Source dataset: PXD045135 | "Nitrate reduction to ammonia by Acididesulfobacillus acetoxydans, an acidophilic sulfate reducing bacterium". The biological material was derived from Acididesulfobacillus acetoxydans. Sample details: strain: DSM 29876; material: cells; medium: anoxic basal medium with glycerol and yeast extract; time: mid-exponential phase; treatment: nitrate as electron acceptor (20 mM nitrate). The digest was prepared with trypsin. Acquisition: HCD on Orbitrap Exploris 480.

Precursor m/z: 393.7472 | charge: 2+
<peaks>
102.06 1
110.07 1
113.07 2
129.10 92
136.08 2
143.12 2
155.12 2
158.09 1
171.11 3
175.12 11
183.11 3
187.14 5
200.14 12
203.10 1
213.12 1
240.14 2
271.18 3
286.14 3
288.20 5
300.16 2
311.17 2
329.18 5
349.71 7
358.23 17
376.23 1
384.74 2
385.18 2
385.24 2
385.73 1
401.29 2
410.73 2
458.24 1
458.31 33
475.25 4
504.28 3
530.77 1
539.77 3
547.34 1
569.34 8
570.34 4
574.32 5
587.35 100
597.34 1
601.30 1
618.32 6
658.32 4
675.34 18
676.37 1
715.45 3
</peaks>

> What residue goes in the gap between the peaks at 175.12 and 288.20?
Delta = 113.08; match: leucine or isoleucine (L/I) (residue mass 113.08).

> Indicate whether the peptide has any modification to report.
Modifications to report: none.

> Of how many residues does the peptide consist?
The peptide is 7 residues long.

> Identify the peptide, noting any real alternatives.
AKEGLLR (confidence 99%)

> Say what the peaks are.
{"175.12": "y1", "288.20": "y2", "401.29": "y3", "458.31": "y4", "587.35": "y5", "715.45": "y6", "358.23": "y6++", "200.14": "b2", "329.18": "b3", "158.09": "y1-NH3", "271.18": "y2-NH3", "569.34": "y5-H2O", "349.71": "y6-NH3++", "183.11": "b2-NH3", "311.17": "b3-H2O", "384.74": "parent-H2O++", "143.12": "internal GL-CO", "171.11": "internal GL", "300.16": "internal EGL", "102.06": "E immonium"}

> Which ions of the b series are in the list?
b2 and b3.

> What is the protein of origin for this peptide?
Pyruvate, phosphate dikinase (DEACI_1288, A0A8S0X7P4), residues 648 to 654.